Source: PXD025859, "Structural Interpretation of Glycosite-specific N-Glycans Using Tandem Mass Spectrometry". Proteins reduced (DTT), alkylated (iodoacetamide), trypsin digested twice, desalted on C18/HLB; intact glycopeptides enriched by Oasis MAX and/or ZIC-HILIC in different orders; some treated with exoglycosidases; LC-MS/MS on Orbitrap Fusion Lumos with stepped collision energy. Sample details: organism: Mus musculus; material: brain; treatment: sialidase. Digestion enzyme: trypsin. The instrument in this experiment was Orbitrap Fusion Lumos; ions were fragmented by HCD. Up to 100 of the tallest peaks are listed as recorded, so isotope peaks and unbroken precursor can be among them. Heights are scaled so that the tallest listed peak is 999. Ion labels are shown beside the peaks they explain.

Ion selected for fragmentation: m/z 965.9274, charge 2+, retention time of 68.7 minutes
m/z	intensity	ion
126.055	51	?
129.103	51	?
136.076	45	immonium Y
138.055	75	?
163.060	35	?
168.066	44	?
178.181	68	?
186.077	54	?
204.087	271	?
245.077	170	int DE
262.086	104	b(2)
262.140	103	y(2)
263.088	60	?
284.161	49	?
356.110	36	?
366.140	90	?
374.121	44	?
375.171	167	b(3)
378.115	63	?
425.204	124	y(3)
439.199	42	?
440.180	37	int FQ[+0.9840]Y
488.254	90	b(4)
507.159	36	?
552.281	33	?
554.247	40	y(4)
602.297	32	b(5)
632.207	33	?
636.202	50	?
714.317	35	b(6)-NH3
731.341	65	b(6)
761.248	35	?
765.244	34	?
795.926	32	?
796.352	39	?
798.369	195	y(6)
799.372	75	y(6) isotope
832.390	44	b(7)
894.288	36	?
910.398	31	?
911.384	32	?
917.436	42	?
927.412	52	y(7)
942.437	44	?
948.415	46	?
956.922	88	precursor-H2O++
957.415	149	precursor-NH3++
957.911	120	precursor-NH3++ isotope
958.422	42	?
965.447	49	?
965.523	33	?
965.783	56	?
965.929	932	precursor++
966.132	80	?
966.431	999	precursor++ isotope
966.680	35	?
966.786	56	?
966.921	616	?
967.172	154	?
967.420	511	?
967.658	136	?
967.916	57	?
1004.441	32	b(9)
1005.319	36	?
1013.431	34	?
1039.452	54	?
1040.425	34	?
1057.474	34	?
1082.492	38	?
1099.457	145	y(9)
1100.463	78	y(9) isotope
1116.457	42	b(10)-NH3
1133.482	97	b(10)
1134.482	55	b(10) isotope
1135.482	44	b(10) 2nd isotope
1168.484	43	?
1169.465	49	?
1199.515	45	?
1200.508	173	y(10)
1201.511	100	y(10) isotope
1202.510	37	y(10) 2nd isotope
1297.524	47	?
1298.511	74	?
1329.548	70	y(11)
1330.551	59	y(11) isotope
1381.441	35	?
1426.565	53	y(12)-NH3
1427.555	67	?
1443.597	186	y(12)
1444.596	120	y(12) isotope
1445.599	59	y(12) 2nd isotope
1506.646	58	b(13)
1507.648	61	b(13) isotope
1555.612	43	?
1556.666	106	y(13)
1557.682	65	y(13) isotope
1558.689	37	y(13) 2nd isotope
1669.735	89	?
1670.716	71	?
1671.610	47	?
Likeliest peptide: TC[+57.0215]LLNETGDEPFQ[+0.9840]YKN[+0.9840]
Reliability: 0.99
Mods: carbamidomethylation on C2, deamidation on Q13 and deamidation on N16; Matched intensity: 56%; Bonds covered: 11 of 15; Order not fixed by the main ion series: T1-C2, G8-D9, P11-F12, K15-N16